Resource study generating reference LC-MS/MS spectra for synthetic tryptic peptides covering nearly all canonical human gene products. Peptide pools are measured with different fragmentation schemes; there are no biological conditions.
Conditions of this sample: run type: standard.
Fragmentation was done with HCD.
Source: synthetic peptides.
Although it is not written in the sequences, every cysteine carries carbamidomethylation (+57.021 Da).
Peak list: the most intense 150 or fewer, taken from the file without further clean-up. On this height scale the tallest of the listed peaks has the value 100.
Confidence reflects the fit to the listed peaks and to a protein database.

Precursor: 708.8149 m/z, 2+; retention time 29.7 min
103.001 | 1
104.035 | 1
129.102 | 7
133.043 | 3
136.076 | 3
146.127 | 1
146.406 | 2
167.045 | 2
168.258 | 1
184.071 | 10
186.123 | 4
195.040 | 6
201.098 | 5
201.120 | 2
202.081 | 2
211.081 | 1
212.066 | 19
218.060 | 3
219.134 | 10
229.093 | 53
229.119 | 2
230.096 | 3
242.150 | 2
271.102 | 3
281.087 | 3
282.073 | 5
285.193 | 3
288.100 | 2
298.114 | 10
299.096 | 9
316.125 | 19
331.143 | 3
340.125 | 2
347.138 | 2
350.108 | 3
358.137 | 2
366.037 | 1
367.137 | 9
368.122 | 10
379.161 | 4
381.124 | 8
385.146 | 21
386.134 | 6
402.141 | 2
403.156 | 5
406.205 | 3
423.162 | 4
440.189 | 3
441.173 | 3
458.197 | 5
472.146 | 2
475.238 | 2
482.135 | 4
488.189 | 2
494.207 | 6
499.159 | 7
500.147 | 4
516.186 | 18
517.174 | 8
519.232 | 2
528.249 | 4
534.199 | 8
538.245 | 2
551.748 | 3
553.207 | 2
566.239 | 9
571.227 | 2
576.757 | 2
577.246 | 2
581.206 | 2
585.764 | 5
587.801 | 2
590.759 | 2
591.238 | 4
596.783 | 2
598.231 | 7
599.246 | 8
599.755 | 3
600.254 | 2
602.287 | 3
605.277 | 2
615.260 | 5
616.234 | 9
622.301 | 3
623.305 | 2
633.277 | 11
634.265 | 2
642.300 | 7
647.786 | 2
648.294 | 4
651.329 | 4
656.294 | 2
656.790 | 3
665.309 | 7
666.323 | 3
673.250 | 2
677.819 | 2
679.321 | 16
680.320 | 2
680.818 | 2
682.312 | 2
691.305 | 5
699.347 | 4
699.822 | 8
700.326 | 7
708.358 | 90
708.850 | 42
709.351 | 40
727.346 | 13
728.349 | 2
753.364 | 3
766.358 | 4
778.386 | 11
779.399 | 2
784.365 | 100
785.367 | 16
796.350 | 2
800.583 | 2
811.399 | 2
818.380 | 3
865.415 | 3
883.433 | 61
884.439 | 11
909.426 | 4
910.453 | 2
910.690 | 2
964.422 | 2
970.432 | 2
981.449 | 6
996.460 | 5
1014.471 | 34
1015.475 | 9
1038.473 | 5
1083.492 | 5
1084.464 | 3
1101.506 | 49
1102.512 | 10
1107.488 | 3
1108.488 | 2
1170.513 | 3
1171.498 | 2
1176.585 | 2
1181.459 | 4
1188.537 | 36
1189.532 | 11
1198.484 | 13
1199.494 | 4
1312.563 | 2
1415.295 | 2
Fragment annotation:
219.134: y2 +LS
379.161: y3 +C
599.246: y5 +YG
727.346: y6 +K
784.365: y7 +G
883.433: y8 +V
1014.471: y9 +M
1101.506: y10 +S
1188.537: y11 +S
229.093: b2 +NN
316.125: b3 +S
403.156: b4 +S
534.199: b5 +M
818.380: b8 +VGK
981.449: b9 +Y
1038.473: b10 +G
1198.484: b11 +C
599.755: b11^2
656.294: b12^2 +L
201.120: y2-H2O
766.358: y7-H2O
865.415: y8-H2O
996.460: y9-H2O
1083.492: y10-H2O
1084.464: y10-NH3
1170.513: y11-H2O
1171.498: y11-NH3
585.764: y11-H2O^2
211.081: b2-H2O
212.066: b2-NH3
298.114: b3-H2O
299.096: b3-NH3
385.146: b4-H2O
386.134: b4-NH3
516.186: b5-H2O
517.174: b5-NH3
615.260: b6-H2O
616.234: b6-NH3
673.250: b7-NH3
964.422: b9-NH3
1181.459: b11-NH3
591.238: b11-NH3^2
647.786: b12-NH3^2
201.098: a2
184.071: int NS-H2O
186.123: int GK
202.081: int NS
218.060: int GC
285.193: int VGK
331.143: int GCL
381.124: int YGC
494.207: int YGCL
133.043: imm. C(cam)
136.076: imm. Y
230.096: b2 13C
600.254: b11^2 13C
656.790: b12^2 13C
728.349: y6 13C
785.367: y7 13C
884.439: y8 13C
1015.475: y9 13C
1102.512: y10 13C
1189.532: y11 13C
1199.494: b11 13C
Top hit: NNSSMVGKYGCLS
ID confidence: 99%
Monoisotopic mass: 1415.6173 Da | Mass error: -1.5 ppm | Backbone bonds with an ion: 11 of 12 | Precursor neutral mass: 1415.615 Da | Order taken from the database: none